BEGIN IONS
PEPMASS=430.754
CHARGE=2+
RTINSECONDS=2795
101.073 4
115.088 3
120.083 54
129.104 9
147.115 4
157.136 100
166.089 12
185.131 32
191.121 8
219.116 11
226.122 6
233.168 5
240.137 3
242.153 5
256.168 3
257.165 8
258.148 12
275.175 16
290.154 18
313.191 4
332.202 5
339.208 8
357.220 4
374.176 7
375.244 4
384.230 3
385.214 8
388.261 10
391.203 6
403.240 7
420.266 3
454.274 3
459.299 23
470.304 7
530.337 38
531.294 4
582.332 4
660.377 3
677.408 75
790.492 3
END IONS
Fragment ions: 166.09 -> y1+, 391.20 -> y3+, 357.22 -> b3+, 470.30 -> b4+, 374.18 -> y3-NH3+, 339.21 -> b3-H2O+, 275.18 -> b5-H2O++, 677.41 -> b6-H2O+, 120.08 -> imm(F)
Sequence: IKDLPQF (0.75)

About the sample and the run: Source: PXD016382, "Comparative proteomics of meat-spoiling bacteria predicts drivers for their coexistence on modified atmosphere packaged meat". Sample conditions: material: bacterial cells; medium: meat simulation medium; time: exponential growth phase. Protein digestion was performed with trypsin. Fragmentation was carried out by HCD, with Q Exactive HF-X as the instrument.